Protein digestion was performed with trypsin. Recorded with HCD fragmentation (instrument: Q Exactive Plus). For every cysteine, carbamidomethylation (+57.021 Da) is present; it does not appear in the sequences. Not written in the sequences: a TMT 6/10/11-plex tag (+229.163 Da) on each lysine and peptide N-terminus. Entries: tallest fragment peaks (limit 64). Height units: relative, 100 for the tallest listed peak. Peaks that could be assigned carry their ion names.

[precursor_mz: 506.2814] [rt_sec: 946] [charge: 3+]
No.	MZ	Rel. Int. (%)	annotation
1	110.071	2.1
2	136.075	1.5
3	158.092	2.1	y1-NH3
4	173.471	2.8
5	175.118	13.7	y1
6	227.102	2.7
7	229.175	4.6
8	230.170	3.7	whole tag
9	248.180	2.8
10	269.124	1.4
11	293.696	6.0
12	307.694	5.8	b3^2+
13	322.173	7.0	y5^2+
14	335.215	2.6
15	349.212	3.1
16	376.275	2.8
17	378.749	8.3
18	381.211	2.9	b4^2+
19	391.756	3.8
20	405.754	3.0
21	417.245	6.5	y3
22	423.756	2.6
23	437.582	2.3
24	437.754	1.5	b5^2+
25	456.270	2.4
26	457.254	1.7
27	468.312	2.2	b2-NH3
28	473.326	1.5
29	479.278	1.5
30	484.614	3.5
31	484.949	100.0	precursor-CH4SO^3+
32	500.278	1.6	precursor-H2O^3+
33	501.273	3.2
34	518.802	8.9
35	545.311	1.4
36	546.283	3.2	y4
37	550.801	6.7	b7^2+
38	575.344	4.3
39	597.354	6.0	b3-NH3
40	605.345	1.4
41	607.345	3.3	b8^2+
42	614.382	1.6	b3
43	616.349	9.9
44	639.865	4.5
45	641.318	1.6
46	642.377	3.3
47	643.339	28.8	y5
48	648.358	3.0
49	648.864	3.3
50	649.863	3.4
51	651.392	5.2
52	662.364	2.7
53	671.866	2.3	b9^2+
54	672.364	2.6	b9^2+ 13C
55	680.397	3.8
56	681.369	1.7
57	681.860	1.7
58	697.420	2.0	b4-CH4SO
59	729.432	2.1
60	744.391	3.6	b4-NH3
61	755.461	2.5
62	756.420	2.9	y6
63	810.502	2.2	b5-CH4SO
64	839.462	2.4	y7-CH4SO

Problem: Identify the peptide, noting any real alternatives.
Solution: RVEM(+15.99)IPELER (very strong, 99%)

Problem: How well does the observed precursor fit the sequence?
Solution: Referenced to the computed m/z of 506.2833, the error is -3.8 ppm.

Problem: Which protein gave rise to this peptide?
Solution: Probable lysine--tRNA ligase, cytoplasmic (CTHT_0044380, G0S934, Chaetomium thermophilum), residues 410 to 419.

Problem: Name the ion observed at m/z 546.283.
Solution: The annotation at m/z 546.283 is y4, which stands for the last 4 residues (ELER), charge 1+.